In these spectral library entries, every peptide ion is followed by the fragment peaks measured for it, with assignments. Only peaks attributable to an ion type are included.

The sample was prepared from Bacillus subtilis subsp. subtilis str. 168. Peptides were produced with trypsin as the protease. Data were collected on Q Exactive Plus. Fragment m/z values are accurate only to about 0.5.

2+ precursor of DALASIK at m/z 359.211
147.04 5 y1
159.05 29 a2
187.00 36 b2
260.12 2 y2
266.14 2 y5++
272.06 4 a3
282.04 11 b3-H2O
300.04 12 b3
371.25 3 b4
400.29 4 y4-H2O
418.31 69 y4
419.34 4 y4 iso1
531.38 100 y5
532.43 8 y5 iso1
553.17 3 b6-H2O
P(correct): 95%

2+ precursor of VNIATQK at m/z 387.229
129.11 2 y1-H2O
147.13 4 y1
186.12 2 a2
197.14 8 b2-NH3
214.00 45 b2
275.14 2 y2
327.15 12 b3
398.33 3 b4
429.35 13 y4-H2O
430.36 1 y4-H2O iso1
447.33 64 y4
448.32 7 y4 iso1
560.39 100 y5
561.41 13 y5 iso1
627.35 3 b6
674.41 22 y6
675.50 2 y6 iso1
P(correct): 99%

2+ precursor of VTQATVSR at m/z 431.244
173.07 9 a2
175.07 3 y1
201.13 25 b2
262.11 26 y2
267.27 7 y5++
311.21 10 b3-H2O
322.33 84 y6-H2O++
329.06 6 b3
331.29 43 y6++
361.25 18 y3
381.82 25 y7++
400.25 22 b4
462.38 50 y4
463.47 4 y4 iso1
483.21 3 b5-H2O
501.40 5 b5
515.41 7 y5-H2O
533.39 77 y5
534.42 10 y5 iso1
582.52 4 b6-H2O
600.35 4 b6
643.56 15 y6-H2O
644.58 6 y6-H2O iso1
661.51 100 y6
662.52 11 y6 iso1
762.57 10 y7
P(correct): 99%

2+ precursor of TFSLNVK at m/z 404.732
221.16 49 a2
249.06 30 b2
360.38 2 y3
473.41 3 y4
542.47 6 y5-H2O
560.46 100 y5
561.46 8 y5 iso1
689.45 2 y6-H2O
P(correct): 95%

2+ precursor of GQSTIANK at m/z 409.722
129.12 8 y1-H2O
147.12 7 y1
169.01 28 b2-NH3
186.03 41 b2
255.14 10 b3-H2O
261.19 13 y2
273.24 6 b3
332.17 28 y3
356.16 5 b4-H2O
374.37 41 b4
445.38 13 y4
469.16 8 b5-H2O
487.14 9 b5
540.21 6 b6-H2O
546.32 72 y5
547.22 7 y5 iso1
615.30 26 y6-H2O
633.37 100 y6
634.33 9 y6 iso1
655.32 5 b7-NH3
P(correct): 99%

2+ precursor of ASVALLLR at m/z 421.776
158.11 4 y1-NH3
158.99 8 b2
175.07 16 y1
240.05 22 b3-H2O
258.05 14 b3
288.26 45 y2
301.18 5 a4
311.20 5 b4-H2O
329.10 31 b4
342.70 31 y6++
442.28 18 b5
514.43 88 y4
515.37 2 y4 iso1
537.36 15 b6-H2O
555.32 24 b6
585.47 100 y5
586.57 7 y5 iso1
650.34 6 b7-H2O
668.28 15 b7
684.50 41 y6
685.49 1 y6 iso1
P(correct): 99%